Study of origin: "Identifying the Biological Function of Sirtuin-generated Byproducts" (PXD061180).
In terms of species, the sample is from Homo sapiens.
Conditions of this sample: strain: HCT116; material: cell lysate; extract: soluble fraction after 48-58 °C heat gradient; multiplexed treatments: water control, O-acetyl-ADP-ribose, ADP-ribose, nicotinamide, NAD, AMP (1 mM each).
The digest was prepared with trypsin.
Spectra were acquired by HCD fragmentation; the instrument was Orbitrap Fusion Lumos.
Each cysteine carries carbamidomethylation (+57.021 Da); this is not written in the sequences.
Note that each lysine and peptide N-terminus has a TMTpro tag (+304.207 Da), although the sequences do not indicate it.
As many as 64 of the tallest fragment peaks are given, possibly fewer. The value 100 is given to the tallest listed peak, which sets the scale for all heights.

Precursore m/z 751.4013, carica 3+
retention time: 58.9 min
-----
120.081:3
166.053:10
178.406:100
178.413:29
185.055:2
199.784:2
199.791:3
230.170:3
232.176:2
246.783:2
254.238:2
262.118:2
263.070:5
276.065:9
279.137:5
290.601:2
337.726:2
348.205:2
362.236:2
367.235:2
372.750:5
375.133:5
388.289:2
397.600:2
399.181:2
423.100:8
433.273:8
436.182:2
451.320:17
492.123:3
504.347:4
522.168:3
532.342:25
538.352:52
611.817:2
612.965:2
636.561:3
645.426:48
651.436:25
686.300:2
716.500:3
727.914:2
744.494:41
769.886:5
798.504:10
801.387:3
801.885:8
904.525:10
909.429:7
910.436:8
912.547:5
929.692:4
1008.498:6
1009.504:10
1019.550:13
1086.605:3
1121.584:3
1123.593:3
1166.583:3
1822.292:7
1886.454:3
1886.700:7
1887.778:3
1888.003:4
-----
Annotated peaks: {"451.32": "y1 +K", "538.35": "y2 +S", "651.44": "y3 +L", "798.50": "y4 +F", "912.55": "y5 +N", "1086.61": "y7 +SS", "362.24": "b1 +G", "433.27": "b2 +A", "532.34": "b3 +V", "645.43": "b4 +L", "744.49": "b5 +V", "904.53": "b6 +C", "1019.55": "b7 +D", "1166.58": "b8 +M[Oxidation]", "504.35": "a3", "716.50": "a5", "262.12": "int(NF)", "263.07": "int(DM[Oxidation])", "276.07": "int(CD)", "375.13": "int(VCD)", "423.10": "int(CDM[Oxidation])", "436.18": "int(SSNF)", "522.17": "int(VCDM[Oxidation])", "120.08": "F immonium"}
Best candidate: GAVLVCDM[Oxidation]SSNFLSK - secure, 99%
Mods: oxidation on M8; Elemental formula: C85[13C]14H164N20[15N]4O30S2; Matched intensity: 53%; Backbone bonds with an ion: 13 of 14; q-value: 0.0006; From protein: Phosphoserine aminotransferase (PSAT1, Q9Y617); Protein's organism: Homo sapiens; Observed mass: 2251.182 Da